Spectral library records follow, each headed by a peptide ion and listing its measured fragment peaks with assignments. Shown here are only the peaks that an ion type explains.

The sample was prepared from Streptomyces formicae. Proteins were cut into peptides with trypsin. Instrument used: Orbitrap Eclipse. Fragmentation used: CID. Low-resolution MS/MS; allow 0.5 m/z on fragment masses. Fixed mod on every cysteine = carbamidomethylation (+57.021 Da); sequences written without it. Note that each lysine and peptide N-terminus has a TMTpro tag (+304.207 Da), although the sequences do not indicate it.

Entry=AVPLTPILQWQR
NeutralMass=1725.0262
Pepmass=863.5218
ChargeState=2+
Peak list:
#1 348.24|36 (a1)
#2 376.27|213 (b1)
#3 447.34|44 (a2)
#4 475.33|325 (b2)
#5 685.47|30 (b4)
#6 730.37|23 (y5)
#7 786.50|79 (b5)
#8 940.46|115 (y7)
#9 996.53|23 (b7)
#10 1041.58|44 (y8)
#11 1237.77|36 (b9)
#12 1251.74|1000 (y10)
#13 1252.72|120 (y10 13C)
#14 1350.80|188 (y11)
#15 1351.73|29 (y11 13C)
#16 1551.83|23 (b11)
Estimated confidence: confident

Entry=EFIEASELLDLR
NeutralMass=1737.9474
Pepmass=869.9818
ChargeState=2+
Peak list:
#1 288.21|292 (y2)
#2 403.24|13 (y3)
#3 434.22|114 (b1)
#4 581.34|93 (b2)
#5 629.41|107 (y5)
#6 666.43|21 (a3)
#7 694.38|115 (b3)
#8 795.51|24 (a4)
#9 823.52|170 (b4)
#10 845.42|96 (y7)
#11 846.51|56 (y7 13C)
#12 860.93|66 (precursor-H2O++)
#13 894.51|93 (b5)
#14 916.57|147 (y8)
#15 981.55|34 (b6)
#16 1045.57|117 (y9)
#17 1046.48|15 (y9 13C)
#18 1092.56|30 (b7-H2O)
#19 1110.55|158 (b7)
#20 1111.56|21 (b7 13C)
#21 1158.60|97 (y10)
#22 1223.58|111 (b8)
#23 1305.72|254 (y11)
#24 1306.68|37 (y11 13C)
#25 1336.72|96 (b9)
#26 1433.80|23 (b10-H2O)
#27 1434.74|39 (b10-NH3)
#28 1451.74|1000 (b10)
#29 1452.71|124 (b10 13C)
Estimated confidence: confident

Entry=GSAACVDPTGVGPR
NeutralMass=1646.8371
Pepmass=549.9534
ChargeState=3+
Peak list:
#1 272.17|46 (y2)
#2 329.19|352 (y3)
#3 342.22|491 (y7++)
#4 399.72|220 (y8++)
#5 449.22|246 (b2 or y9++)
#6 483.22|464 (b7++)
#7 485.33|112 (y5)
#8 520.29|171 (b3)
#9 529.06|483 (y10++)
#10 582.32|74 (b9++)
#11 586.32|68 (y6)
#12 591.36|359 (b4)
#13 592.33|68 (b4 13C)
#14 610.76|34 (b10++)
#15 660.35|760 (b11++)
#16 683.39|1000 (y7)
#17 684.37|269 (y7 13C)
#18 688.81|47 (b12++)
#19 751.34|403 (b5)
#20 752.34|91 (b5 13C)
#21 798.43|927 (y8)
#22 799.44|263 (y8 13C)
#23 850.44|135 (b6)
#24 851.38|45 (b6 13C)
#25 897.45|167 (y9)
#26 898.43|73 (y9 13C)
#27 965.46|257 (b7)
#28 966.42|69 (b7 13C)
Estimated confidence: confident